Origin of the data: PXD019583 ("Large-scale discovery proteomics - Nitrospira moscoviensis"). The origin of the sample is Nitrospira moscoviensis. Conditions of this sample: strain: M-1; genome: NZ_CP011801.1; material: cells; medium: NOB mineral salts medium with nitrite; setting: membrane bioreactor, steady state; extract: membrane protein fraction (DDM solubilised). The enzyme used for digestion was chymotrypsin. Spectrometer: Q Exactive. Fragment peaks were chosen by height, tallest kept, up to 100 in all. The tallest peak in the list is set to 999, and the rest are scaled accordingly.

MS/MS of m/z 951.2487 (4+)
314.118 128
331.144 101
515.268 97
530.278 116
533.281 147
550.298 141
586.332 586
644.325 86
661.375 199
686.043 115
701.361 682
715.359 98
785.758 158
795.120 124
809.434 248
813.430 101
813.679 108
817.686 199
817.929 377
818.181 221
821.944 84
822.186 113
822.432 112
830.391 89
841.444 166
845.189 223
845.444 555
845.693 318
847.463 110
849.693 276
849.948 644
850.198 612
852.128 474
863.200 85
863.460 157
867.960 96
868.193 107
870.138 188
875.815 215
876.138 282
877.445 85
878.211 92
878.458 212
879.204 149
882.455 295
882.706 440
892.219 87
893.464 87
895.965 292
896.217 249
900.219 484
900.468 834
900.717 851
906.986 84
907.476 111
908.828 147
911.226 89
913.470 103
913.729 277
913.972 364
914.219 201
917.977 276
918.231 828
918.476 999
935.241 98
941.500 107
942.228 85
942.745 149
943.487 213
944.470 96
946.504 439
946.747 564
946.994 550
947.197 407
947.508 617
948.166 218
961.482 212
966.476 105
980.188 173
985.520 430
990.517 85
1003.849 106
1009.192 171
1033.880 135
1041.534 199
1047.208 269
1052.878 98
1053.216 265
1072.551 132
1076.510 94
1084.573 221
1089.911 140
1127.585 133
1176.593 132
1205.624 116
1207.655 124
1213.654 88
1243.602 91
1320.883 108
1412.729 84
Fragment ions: 533.281: y5; 661.375: y6 +K; 961.482: y9 +DAN; 1076.510: y10 +D; 1033.880: y29+++; 586.332: b5; 701.361: b6 +D; 943.487: b8 +LE; 550.298: b9++ +R; 785.758: b21+++; 1213.654: b22++ +A; 809.434: b22+++; 852.128: b23+++ +K; 875.815: b24+++ +A; 908.828: b25+++ +V; 985.520: b27+++ +DD; 1009.192: b28+++ +A; 1047.208: b29+++ +N; 1089.911: b30+++ +K; 946.504: p-NH3++++; 331.144: internal QMA; 946.747: p-NH3++++ isotope; 946.994: p-NH3++++ 2nd isotope
Putative IDs:
1) RVKSDDLERKLETARQESAAAAKAVDDANKQMAAL isolated at M+2 0.45
2) RVKSDDLERKLETARQ(+0.98)ESAAAAKAVDDANKQMAAL isolated at M+1 0.40
Neutral mass: 3800.966 Da (M+2 peak)